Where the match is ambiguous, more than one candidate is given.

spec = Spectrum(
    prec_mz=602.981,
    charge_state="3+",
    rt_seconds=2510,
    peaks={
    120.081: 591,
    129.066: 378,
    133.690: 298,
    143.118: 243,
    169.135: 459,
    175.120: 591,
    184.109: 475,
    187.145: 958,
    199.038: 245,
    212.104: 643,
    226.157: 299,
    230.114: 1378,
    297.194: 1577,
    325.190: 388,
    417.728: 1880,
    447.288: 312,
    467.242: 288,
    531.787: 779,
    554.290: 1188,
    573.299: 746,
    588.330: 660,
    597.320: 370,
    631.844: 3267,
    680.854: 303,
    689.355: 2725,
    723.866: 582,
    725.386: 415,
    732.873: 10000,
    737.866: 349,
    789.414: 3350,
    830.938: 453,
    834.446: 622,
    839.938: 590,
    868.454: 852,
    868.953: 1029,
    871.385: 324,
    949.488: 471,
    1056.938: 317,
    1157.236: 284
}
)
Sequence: AGTLSDSILDMMAGIRR
Confidence: 99%
Modifications: none
Formula: C74H131N23O25S2
Cleavages seen: 11 of 16
Protein match: TIGR03960 family radical SAM protein (C3Y92_12395, A0A4P6I2C5)
Position in protein: 337-353
Precursor neutral mass: 1805.921 Da
Peak labels: 175.120 [y1], 834.446 [y7], 417.728 [y7²⁺], 949.488 [y8], 531.787 [y9²⁺], 588.330 [y10²⁺], 631.844 [y11²⁺], 689.355 [y12²⁺], 732.873 [y13²⁺], 789.414 [y14²⁺], 839.938 [y15²⁺], 868.454 [y16²⁺], 129.066 [b2], 230.114 [b3], 680.854 [y12-NH3²⁺], 723.866 [y13-H2O²⁺], 830.938 [y15-H2O²⁺], 212.104 [b3-H2O], 325.190 [b4-H2O], 868.953 [y16²⁺ isotope]

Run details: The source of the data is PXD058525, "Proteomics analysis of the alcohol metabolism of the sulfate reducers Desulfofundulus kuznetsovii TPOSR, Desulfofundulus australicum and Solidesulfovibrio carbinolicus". Experimental condition: material: cells; genotype: wild type; treatment: electron donor: ethanol; dose: 20 mM; medium: sulfate basal medium with cobalt and vitamin B12; time: mid-exponential phase. The sample was digested using trypsin. Data were collected with HCD fragmentation on Orbitrap Exploris 480.